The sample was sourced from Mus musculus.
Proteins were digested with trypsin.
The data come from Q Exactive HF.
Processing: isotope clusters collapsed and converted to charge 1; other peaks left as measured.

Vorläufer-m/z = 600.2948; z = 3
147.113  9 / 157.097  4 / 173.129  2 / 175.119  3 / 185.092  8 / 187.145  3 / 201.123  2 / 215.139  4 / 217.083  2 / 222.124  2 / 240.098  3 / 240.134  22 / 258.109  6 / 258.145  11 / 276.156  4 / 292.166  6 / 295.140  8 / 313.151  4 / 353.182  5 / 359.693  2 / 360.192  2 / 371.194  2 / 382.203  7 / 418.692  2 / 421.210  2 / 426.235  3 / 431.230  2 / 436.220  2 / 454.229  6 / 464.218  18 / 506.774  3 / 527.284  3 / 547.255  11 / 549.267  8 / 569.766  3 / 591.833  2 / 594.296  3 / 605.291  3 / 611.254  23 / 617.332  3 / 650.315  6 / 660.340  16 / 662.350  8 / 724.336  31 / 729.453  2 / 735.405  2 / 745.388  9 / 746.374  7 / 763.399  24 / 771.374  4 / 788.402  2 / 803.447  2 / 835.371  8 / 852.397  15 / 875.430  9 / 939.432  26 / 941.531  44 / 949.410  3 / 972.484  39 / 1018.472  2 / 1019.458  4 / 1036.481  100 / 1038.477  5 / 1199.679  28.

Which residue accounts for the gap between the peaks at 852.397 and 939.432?
Taking the difference yields 87.035, in agreement with serine (S), residue mass 87.032.

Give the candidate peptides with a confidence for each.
{"YKEQLTPSQLM(+15.99)GMEK": 0.95}

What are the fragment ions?
1036.481 is y9, 972.484 is y9-CH4SO, 724.336 is y6, 939.432 is y8, 763.399 is b6, 611.254 is y5, 464.218 is y4, 660.340 is y6-CH4SO, 852.397 is y7, 547.255 is y5-CH4SO, 258.145 is y2-H2O, 875.430 is y8-CH4SO, 745.388 is b6-H2O, 147.113 is y1, 835.371 is y7-NH3, 662.350 is b5, 549.267 is b4, 295.140 is int. PSQ-H2O, 185.092 is int. PS, 382.203 is b6++, 746.374 is b6-NH3, 258.109 is int. EQ, 292.166 is b2, 353.182 is int. EQL-H2O, 1019.458 is y9-NH3, 313.151 is int. PSQ, 215.139 is int. LT, 276.156 is y2, 157.097 is int. PS-CO, 187.145 is int. LT-CO, 426.235 is int. PSQL, 594.296 is prec-H2O+++, 240.098 is int. EQ-H2O, 421.210 is b3, 735.405 is a6, 371.194 is int. EQL, 1018.472 is y9-H2O, 788.402 is y7-CH4SO

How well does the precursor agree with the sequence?
The m/z calculates to 600.2953, so the error is -0.9 ppm.